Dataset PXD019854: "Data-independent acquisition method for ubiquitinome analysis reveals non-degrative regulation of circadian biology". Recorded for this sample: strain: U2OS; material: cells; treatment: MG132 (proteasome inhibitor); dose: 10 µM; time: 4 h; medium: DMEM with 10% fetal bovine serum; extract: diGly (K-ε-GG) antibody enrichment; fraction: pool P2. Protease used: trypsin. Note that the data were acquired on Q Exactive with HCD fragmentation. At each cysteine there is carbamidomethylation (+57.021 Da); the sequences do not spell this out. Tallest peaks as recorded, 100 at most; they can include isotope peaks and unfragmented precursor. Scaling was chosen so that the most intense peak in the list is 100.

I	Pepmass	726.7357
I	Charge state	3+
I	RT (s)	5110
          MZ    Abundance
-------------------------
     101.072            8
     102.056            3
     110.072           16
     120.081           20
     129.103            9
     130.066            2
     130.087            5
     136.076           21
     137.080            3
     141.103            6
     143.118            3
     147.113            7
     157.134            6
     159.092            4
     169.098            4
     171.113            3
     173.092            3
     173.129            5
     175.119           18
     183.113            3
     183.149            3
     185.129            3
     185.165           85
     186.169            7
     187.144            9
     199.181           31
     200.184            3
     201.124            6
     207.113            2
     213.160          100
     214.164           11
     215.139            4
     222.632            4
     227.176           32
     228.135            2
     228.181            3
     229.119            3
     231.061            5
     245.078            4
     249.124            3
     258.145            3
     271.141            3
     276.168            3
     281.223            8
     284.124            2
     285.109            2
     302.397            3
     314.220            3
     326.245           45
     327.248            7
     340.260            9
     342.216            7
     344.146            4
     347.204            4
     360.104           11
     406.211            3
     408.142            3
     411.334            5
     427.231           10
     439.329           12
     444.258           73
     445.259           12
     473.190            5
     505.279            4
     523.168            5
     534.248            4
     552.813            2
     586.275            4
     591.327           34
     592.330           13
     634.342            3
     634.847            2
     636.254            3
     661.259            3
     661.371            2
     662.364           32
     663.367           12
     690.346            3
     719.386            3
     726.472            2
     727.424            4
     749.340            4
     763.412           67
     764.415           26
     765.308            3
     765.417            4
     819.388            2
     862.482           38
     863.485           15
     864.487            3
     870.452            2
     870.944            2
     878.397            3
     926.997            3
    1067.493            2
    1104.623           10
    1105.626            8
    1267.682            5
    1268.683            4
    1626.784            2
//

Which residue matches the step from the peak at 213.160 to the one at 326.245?
The step is 113.085; leucine or isoleucine (L/I) has residue mass 113.084 and matches it.

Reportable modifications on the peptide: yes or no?
Yes. Modification entry: a diglycine remnant of ubiquitin on K10.

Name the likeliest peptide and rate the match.
VLLLIDDEYK[GG]VTAFPATR, confident

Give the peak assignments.
102.056 imm E, 120.081 imm F, 136.076 imm Y, 137.080 imm Y 13C, 141.103 internal PA-CO, 169.098 internal PA, 173.092 internal TA, 173.129 internal VT-CO, 175.119 y1, 183.113 internal VT-H2O, 185.165 a2, 186.169 a2 13C, 199.181 internal LL-CO, 200.184 internal LL-CO 13C, 201.124 internal VT, 213.160 b2, 214.164 b2 13C, 222.632 y4++, 227.176 internal LL, 228.181 internal LL 13C, 229.119 internal ID, 231.061 internal DD, 245.078 internal DE, 276.168 y2, 314.220 internal K[GG]V-CO, 326.245 b3, 327.248 b3 13C, 340.260 internal LLL, 342.216 internal K[GG]V, 344.146 internal IDD, 347.204 y3, 360.104 internal DDE, 406.211 internal YK[GG], 408.142 internal DEY, 411.334 a4, 427.231 y4-NH3, 439.329 b4, 444.258 y4, 445.259 y4 13C, 473.190 internal IDDE, 505.279 internal YK[GG]V, 523.168 internal DDEY, 552.813 y9++, 591.327 y5, 592.330 y5 13C, 634.342 y10++, 634.847 y10++ 13C, 662.364 y6, 663.367 y6 13C, 690.346 y11-NH3++, 763.412 y7, 764.415 y7 13C, 765.417 y7 13C2, 862.482 y8, 863.485 y8 13C, 864.487 y8 13C2, 1104.623 y9, 1105.626 y9 13C, 1267.682 y10, 1268.683 y10 13C, 1626.784 y13

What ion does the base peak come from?
The ion b2 gives the peak at m/z 213.160; it corresponds to the first 2 residues (VL), charge 1+.

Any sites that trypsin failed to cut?
There are none.

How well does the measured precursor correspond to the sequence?
Expected m/z 726.7317; deviation +5.5 ppm.